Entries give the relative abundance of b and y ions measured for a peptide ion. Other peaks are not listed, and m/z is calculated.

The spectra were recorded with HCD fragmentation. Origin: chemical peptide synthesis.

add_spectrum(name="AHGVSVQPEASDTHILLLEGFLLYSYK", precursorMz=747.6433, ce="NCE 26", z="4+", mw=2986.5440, mz=[147.113,199.108,209.103,276.150,310.176,340.180,365.193,397.208,452.225,453.227,467.258,488.746,551.294,560.271,673.356,679.352,708.829,765.371,770.407,786.440,821.913,864.455,878.455,933.508,934.997,990.529,999.518,1006.541,1028.029,1042.059,1101.563,1119.572,1155.107,1232.656,1345.740,1458.824], i=[0.027,0.027,0.067,0.093,0.093,0.173,0.120,0.187,0.133,0.093,0.027,0.027,0.520,0.467,0.533,0.693,0.067,0.133,0.200,0.333,0.533,0.080,0.733,0.133,0.307,0.520,0.120,0.067,0.453,0.147,0.240,0.280,1.000,0.147,0.040,0.093], annotation=["y1","y3^2+","b2","b6^2+","y2","b7^2+","b4","y3","b5","b9^2+","y7^2+","b10^2+","b6","y4","y5","b7","b14^2+","b15^2+","y20^3+","y6","b16^2+","b24^3+","b17^2+","y7","b18^2+","y8","b19^2+","y17^2+","b20^2+","y18^2+","b21^2+","y9","y20^2+","y10","y11","y12"])

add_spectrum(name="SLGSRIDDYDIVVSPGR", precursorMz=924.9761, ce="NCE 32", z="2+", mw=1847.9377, mz=[175.119,201.123,232.140,258.145,329.193,416.225,501.278,515.294,561.757,614.362,618.299,667.833,727.446,729.389,752.891,796.407,824.918,842.473,844.416,1005.536,1120.563,1122.506,1235.590,1334.659,1348.674,1433.727,1520.759,1674.833], i=[0.280,0.100,0.030,0.060,0.300,0.370,0.140,0.170,0.070,0.220,0.060,0.020,0.890,0.430,0.030,0.020,0.030,0.080,1.000,0.760,0.340,0.780,0.330,0.130,0.140,0.120,0.110,0.050], annotation=["y1","b2","y2","b3","y3","y4","b5","y5","b10^2+","y6","y11^2+","b12^2+","y7","b7","y13^2+","y14^2+","y15^2+","y8","b8","y9","y10","b10","y11","b12","y12","b13","b14","b16"])

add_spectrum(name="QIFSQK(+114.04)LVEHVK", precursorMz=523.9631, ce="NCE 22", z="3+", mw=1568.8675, mz=[147.113,242.150,246.181,306.179,362.721,383.240,476.250,480.269,483.790,512.283,547.819,591.336,604.309,611.351,664.870,712.388,721.412,724.435,966.573], i=[0.060,0.150,0.030,0.030,0.040,0.040,0.020,0.080,0.120,0.370,0.060,0.440,0.030,0.320,1.000,0.030,0.080,0.160,0.020], annotation=["y1","b2","y2","y5^2+","y6^2+","y3","b4","b7^2+","y7^2+","y4","y8^2+","y9^2+","b5","y5","y10^2+","b11^2+","y11^2+","y6","y7"])

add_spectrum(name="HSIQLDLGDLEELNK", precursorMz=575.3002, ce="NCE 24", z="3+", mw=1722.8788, mz=[147.113,225.098,233.624,261.156,290.166,338.182,347.680,373.208,374.240,404.222,430.722,432.732,459.232,466.241,490.246,503.282,515.774,546.788,579.325,611.309,632.325,675.830,694.352,745.409,807.436,860.436,864.457,917.457,979.484,1030.542,1092.568,1145.568,1350.654], i=[0.040,0.020,0.060,0.110,0.070,0.040,0.210,0.110,0.070,0.120,0.020,0.070,0.040,0.350,0.030,0.160,0.110,0.020,0.150,0.020,0.420,0.020,1.000,0.220,0.120,0.220,0.040,0.660,0.260,0.100,0.020,0.040,0.020], annotation=["y1","b2","b4^2+","y2","b5^2+","b3","b6^2+","y6^2+","y3","b7^2+","y7^2+","b8^2+","y8^2+","b4","b9^2+","y4","y9^2+","b10^2+","b5","b11^2+","y5","b12^2+","b6","y6","b7","y7","b8","y8","b9","y9","b10","y10","b12"])

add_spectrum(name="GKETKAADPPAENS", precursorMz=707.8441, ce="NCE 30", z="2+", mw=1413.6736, mz=[186.124,220.093,315.166,349.135,416.214,498.261,517.225,533.780,544.309,598.301,614.278,655.323,686.383,729.305,801.410,898.463,1066.553,1195.595,1229.564], i=[0.150,0.170,0.030,0.070,0.050,0.040,0.110,0.160,0.060,0.310,1.000,0.130,0.110,0.050,0.970,0.060,0.120,0.150,0.060], annotation=["b2","y2","b3","y3","b4","b10^2+","y5","b11^2+","b5","b12^2+","y6","b13^2+","b7","y7","b8","b9","b11","b12","y12"])

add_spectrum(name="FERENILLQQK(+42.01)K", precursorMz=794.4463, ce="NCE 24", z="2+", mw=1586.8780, mz=[147.113,317.218,445.277,573.336,656.391,686.420,721.394,789.389,799.504,902.473,1015.557,1143.616,1271.674,1441.780], i=[0.170,0.840,0.170,0.290,0.190,0.520,0.610,0.240,0.200,0.600,1.000,0.560,0.600,0.490], annotation=["y1","y2","y3","y4","y10^2+","y5","b11^2+","b6","y6","b7","b8","b9","b10","b11"])

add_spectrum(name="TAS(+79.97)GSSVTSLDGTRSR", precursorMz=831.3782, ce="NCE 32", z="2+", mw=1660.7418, mz=[173.092,175.119,262.151,496.760,546.294,576.321,589.810,633.326,661.837,691.348,745.336,804.432,891.464,992.512], i=[0.040,0.240,0.090,0.100,0.040,1.000,0.110,0.060,0.630,0.100,0.090,0.040,0.070,0.100], annotation=["b2","y1","y2","y9^2+","y10^2+","y5","y11^2+","y12^2+","y13^2+","y6","y14^2+","y7","y8","y9"])

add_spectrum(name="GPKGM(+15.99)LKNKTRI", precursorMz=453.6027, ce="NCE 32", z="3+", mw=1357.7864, mz=[155.081,244.120,283.176,288.203,316.198,340.198,364.710,380.245,389.251,421.731,436.787,487.233,517.346,538.816,600.317,602.863,614.353,631.389,759.484,872.568], i=[0.240,0.020,0.090,0.040,0.150,0.020,0.050,0.090,0.330,0.030,0.040,0.100,0.410,0.460,0.150,0.520,0.140,1.000,0.150,0.070], annotation=["b2","b5^2+","b3","y2","y5^2+","b4","b7^2+","y6^2+","y3","b8^2+","y7^2+","b5","y4","y9^2+","b6","y10^2+","b11^2+","y5","y6","y7"])

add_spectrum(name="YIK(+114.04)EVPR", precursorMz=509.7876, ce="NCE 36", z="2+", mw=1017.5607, mz=[175.119,272.172,277.155,371.240,371.714,428.256,500.283,519.293,742.421,855.505], i=[0.080,0.270,0.040,0.230,0.070,0.100,0.470,0.050,1.000,0.170], annotation=["y1","y2","b2","y3","y5^2+","y6^2+","y4","b3","y5","y6"])

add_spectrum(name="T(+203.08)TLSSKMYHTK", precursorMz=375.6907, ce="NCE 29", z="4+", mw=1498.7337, mz=[147.113,248.160,385.219,447.729,491.245,547.787,548.283,598.311,679.323,807.418,894.450,981.482], i=[0.470,0.360,0.130,0.150,1.000,0.840,0.840,0.490,0.530,0.270,0.160,0.540], annotation=["y1","y2","y3","y7^2+","y8^2+","y9^2+","y4","y10^2+","y5","y6","y7","y8"])

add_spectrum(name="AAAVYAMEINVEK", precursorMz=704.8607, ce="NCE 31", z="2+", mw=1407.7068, mz=[143.081,147.113,214.119,276.155,313.187,375.224,476.250,489.267,547.287,548.771,602.351,731.393,807.371,862.434,933.471,1096.534,1195.603,1266.640], i=[0.320,0.100,1.000,0.050,0.250,0.070,0.070,0.200,0.050,0.010,0.160,0.200,0.010,0.420,0.600,0.910,0.130,0.050], annotation=["b2","y1","b3","y2","b4","y3","b5","y4","b6","y9^2+","y5","y6","b8","y7","y8","y9","y10","y11"])